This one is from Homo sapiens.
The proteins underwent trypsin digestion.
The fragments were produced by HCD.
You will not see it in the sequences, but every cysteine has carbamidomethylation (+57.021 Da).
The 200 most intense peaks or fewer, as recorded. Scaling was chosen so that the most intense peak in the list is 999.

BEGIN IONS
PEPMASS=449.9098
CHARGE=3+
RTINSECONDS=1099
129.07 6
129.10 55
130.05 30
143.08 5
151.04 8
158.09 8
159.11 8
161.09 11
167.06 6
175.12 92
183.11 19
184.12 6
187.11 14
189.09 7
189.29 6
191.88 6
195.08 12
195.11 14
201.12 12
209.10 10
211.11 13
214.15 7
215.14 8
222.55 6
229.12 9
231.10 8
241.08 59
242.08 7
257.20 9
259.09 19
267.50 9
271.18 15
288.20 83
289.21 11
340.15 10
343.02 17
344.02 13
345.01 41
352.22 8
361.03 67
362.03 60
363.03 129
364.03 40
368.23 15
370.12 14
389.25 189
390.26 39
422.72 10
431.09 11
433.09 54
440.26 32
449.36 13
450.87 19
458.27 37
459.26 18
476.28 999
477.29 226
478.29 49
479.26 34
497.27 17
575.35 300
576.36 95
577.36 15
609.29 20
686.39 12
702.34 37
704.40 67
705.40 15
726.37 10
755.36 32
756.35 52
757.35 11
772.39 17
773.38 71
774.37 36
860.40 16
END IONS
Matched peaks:
mz,ion
175.12,y1
288.20,y2
389.25,y3
476.28,y4
575.35,y5
704.40,y6
257.20,b2
129.10,b2²⁺
158.09,y1-NH3
271.18,y2-NH3
458.27,y4-H2O
686.39,y6-H2O
368.23,b3-H2O
497.27,b4-H2O
755.36,b6-H2O
756.35,b6-NH3
159.11,int VS-CO
161.09,int ST-CO
187.11,int VS
189.09,int ST
201.12,int EV-CO
211.11,int EV-H2O
215.14,int TL
229.12,int EV
231.10,int Q[+0.9840]E-CO
241.08,int Q[+0.9840]E-H2O
259.09,int Q[+0.9840]E
289.21,y2 M+1
390.26,y3 M+1
477.29,y4 M+1
478.29,y4 M+2
576.36,y5 M+1
577.36,y5 M+2
705.40,y6 M+1
757.35,b6-NH3 M+1
Candidate peptides:
* KKQ[+0.9840]EEEVSTLR (almost certain)
Modified residues: deamidation on Q3 | Elemental formula: C56H98N16O22 | Error: +2.5 ppm | Matched intensity: 73% | Bonds covered: 7 of 10 | From protein: Max-like protein X (MLX, Q9UH92) | Location: 192-202 | Species: Homo sapiens